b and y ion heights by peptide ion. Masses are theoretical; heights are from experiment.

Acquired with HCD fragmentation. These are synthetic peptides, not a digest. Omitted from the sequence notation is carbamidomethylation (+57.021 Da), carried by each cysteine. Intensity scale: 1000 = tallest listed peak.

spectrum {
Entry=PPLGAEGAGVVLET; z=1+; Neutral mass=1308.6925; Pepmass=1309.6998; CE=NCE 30
# Product m/z|rel_int|annotation
195.113|30|b2
308.197|180|b3
365.218|140|b4
436.255|340|b5
565.298|600|b6
622.320|140|b7
693.357|420|b8
750.378|290|b9
849.446|1000|b10
948.515|860|b11
1061.599|370|b12
1190.642|460|b13
1212.647|70|y13
}

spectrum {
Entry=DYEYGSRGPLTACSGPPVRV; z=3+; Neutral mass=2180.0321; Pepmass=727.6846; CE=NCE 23
# Product m/z|rel_int|annotation
118.086|20|y1
274.187|90|y2
279.098|540|b2
284.184|300|y5 2+
312.695|40|y6 2+
356.211|30|y7 2+
408.140|610|b3
436.226|270|y8 2+
464.693|20|b8 2+
470.309|90|y4
471.745|70|y9 2+
513.220|40|b9 2+
522.269|90|y10 2+
567.361|600|y5
569.762|90|b10 2+
571.203|90|b4
620.286|250|b11 2+
624.383|500|y6
627.337|50|y12 2+
628.225|20|b5
655.804|140|b12 2+
711.415|590|y7
715.257|20|b6
735.820|110|b13 2+
777.414|140|y15 2+
779.336|50|b14 2+
805.925|880|y16 2+
807.846|70|b15 2+
871.445|430|y8
887.457|1000|y17 2+
928.380|70|b8
942.483|210|y9
951.978|700|y18 2+
954.433|20|b18 2+
1043.530|100|y10
1138.516|100|b10
1239.564|50|b11
1310.601|80|b12
}

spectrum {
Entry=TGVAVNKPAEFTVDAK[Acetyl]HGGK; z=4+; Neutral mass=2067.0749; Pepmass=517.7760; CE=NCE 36
# Product m/z|rel_int|annotation
131.081|250|y3 2+
147.113|120|y1
159.076|550|b2
204.134|60|y2
258.145|330|b3
261.156|240|y3
284.664|20|y5 2+
285.156|110|y8 3+
320.182|110|y6 2+
329.182|130|b4
377.696|100|y7 2+
398.215|490|y4
427.230|90|y8 2+
477.754|80|y9 2+
551.288|110|y10 2+
568.320|220|y5
604.320|60|y17 3+
615.809|20|y11 2+
622.323|20|b18 3+
639.357|470|y6
651.328|30|y12 2+
656.350|20|y19 3+
699.854|430|y13 2+
715.370|20|b14 2+
754.384|1000|y7
763.902|110|y14 2+
820.923|90|y15 2+
853.453|440|y8
870.457|20|y16 2+
954.500|320|y9
955.510|130|y18 2+
1101.569|150|y10
1230.611|70|y11
1301.648|60|y12
1398.701|190|y13
}

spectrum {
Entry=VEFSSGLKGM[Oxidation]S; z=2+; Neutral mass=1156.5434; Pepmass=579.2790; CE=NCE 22
# Product m/z|rel_int|annotation
106.050|10|y1
229.118|880|b2
310.107|30|y3
376.187|180|b3
438.202|100|y4
463.219|80|b4
465.223|360|y9 2+
526.758|170|b10 2+
529.745|80|y10 2+
550.251|40|b5
551.286|50|y5
607.272|20|b6
608.307|220|y6
695.339|300|y7
720.356|40|b7
782.371|440|y8
848.451|20|b8
905.473|20|b9
929.440|1000|y9
1058.482|60|y10
}

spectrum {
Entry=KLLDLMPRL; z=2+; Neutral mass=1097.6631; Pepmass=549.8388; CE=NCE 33
# Product m/z|rel_int|annotation
132.102|20|y1
242.186|90|b2
355.270|60|b3
385.256|120|y3
470.297|60|b4
484.292|20|b8 2+
516.296|170|y4
583.381|20|b5
629.380|490|y5
714.422|20|b6
744.407|540|y6
857.491|1000|y7
970.575|520|y8
}

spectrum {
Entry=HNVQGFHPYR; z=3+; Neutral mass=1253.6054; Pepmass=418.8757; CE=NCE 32
# Product m/z|rel_int|annotation
175.119|450|y1
218.121|50|y3 2+
240.122|40|b4 2+
252.109|170|b2
286.651|130|y4 2+
338.182|80|y2
351.178|100|b3
360.185|20|y5 2+
388.696|20|y6 2+
435.235|1000|y3
452.725|30|y7 2+
479.236|30|b4
502.259|30|y8 2+
536.258|160|b5
559.281|50|y9 2+
572.294|200|y4
683.326|160|b6
719.362|50|y5
776.384|200|y6
904.442|140|y7
}

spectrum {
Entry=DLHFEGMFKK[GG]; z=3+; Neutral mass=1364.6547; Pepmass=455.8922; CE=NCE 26
# Product m/z|rel_int|annotation
229.118|140|b2
261.156|240|y1
321.648|90|b5 2+
334.183|260|y4 2+
366.177|670|b3
389.251|270|y2
513.246|220|b4
536.319|380|y3
569.279|300|y8 2+
642.288|270|b5
667.360|360|y4
699.310|1000|b6
724.381|110|y5
830.350|230|b7
977.419|190|b8
1105.514|140|b9
}

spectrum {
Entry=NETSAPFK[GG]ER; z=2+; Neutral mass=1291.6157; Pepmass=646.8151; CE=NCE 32
# Product m/z|rel_int|annotation
175.119|60|y1
244.093|310|b2
304.162|40|y2
345.140|80|b3
395.714|170|y5 2+
431.233|20|y6 2+
503.210|10|b5
546.299|50|y3
693.368|60|y4
790.421|1000|y5
861.458|240|y6
948.490|480|y7
1049.537|460|y8
}

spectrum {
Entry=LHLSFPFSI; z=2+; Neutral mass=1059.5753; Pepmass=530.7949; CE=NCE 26
# Product m/z|rel_int|annotation
132.102|340|y1
219.134|1000|y2
251.150|150|b2
348.197|410|b6 2+
364.234|130|b3
366.202|20|y3
421.732|70|b7 2+
451.266|90|b4
463.255|190|y4
465.248|180|b8 2+
598.335|650|b5
610.324|20|y5
695.388|110|b6
842.456|670|b7
929.488|280|b8
}

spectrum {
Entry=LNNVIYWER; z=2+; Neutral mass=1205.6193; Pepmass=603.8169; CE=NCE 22
# Product m/z|rel_int|annotation
175.119|60|y1
228.134|340|b2
304.162|80|y2
342.177|270|b3
441.246|360|b4
490.241|200|y3
547.275|80|y8 2+
554.330|130|b5
653.304|600|y4
717.393|50|b6
766.388|1000|y5
865.457|190|y6
979.500|390|y7
1093.542|80|y8
}

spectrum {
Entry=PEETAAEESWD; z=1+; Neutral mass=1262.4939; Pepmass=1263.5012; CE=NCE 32
# Product m/z|rel_int|annotation
227.103|600|b2
320.124|70|y2
356.145|1000|b3
407.156|40|y3
457.193|450|b4
528.230|300|b5
599.267|260|b6
728.310|200|b7
857.352|130|b8
944.384|60|b9
}

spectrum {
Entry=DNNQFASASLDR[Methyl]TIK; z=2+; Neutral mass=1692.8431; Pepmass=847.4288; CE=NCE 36
# Product m/z|rel_int|annotation
147.113|70|y1
230.077|400|b2
344.120|290|b3
472.179|200|b4
502.790|20|y9 2+
531.361|310|y4
619.247|100|b5
646.388|110|y5
759.472|110|y6
789.915|20|y14 2+
846.504|360|y7
917.541|330|y8
1004.573|820|y9
1075.611|1000|y10
1222.679|550|y11
1350.738|80|y12
}

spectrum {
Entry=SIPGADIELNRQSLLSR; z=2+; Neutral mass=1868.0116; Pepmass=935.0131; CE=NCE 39
# Product m/z|rel_int|annotation
175.119|670|y1
201.123|200|b2
262.151|180|y2
375.235|130|y3
426.235|190|b5
543.823|250|y9 2+
575.351|220|y5
608.344|90|y10 2+
664.886|1000|y11 2+
703.410|210|y6
722.399|80|y12 2+
757.918|40|y13 2+
834.955|760|y15 2+
891.497|50|y16 2+
1607.875|50|b15
}

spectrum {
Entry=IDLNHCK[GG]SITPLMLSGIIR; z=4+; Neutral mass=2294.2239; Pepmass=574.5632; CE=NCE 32
# Product m/z|rel_int|annotation
175.119|130|y1
229.118|90|b2
273.174|50|y5 2+
288.203|80|y2
329.716|20|y6 2+
401.287|70|y3
458.309|390|y4
465.235|40|b11 3+
545.341|1000|y5
584.304|20|b14 3+
593.304|20|b5
648.822|120|b10 2+
658.425|520|y6
697.348|90|b11 2+
753.890|230|b12 2+
789.465|270|y7
819.411|140|b13 2+
902.549|30|y8
999.602|40|y9
1195.589|40|b9
1296.636|40|b10
}